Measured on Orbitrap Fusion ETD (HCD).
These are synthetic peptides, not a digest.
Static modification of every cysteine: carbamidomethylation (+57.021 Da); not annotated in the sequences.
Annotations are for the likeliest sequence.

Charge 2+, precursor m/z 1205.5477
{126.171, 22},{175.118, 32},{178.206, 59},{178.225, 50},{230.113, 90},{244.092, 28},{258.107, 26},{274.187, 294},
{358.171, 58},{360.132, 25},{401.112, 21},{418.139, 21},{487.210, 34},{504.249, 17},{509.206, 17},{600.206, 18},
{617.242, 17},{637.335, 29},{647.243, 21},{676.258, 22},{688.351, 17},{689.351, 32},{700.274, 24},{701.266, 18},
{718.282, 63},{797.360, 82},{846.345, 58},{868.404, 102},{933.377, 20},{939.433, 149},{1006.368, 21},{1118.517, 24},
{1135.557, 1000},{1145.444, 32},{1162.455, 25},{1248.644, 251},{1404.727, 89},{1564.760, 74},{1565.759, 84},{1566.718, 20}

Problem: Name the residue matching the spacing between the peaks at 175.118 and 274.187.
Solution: Difference 99.069, in line with valine (V) (residue mass 99.068).

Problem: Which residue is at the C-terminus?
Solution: Residue: arginine (R).

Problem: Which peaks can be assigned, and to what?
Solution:
y1 +R: 175.118
y2 +V: 274.187
y5 +TFD: 637.335
y6 +C: 797.360
y7 +A: 868.404
y8 +A: 939.433
y10 +PV: 1135.557
y11 +I: 1248.644
y13 +GV: 1404.727
y14 +C: 1564.760
b2 +TQ: 230.113
b3 +Q: 358.171
b4 +E: 487.210
b5 +C: 647.243
b6 +A: 718.282
b7 +Q: 846.345
b8 +C: 1006.368
b10 +GV: 1162.455
y10-NH3: 1118.517
b6-H2O: 700.274
b10-NH3: 1145.444
internal QE: 258.107
internal CAQ: 360.132
internal QEC: 418.139
b6-H2O M+1: 701.266
y14 M+1: 1565.759

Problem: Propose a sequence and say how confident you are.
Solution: TQQECAQCGVIPVAACTFDVR (near certain)

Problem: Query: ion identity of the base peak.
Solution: m/z 1135.557 is y10: the last 10 residues (PVAACTFDVR), charge 1+.

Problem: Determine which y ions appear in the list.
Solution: y1, y2, y5, y6, y7, y8, y10, y11, y13 and y14.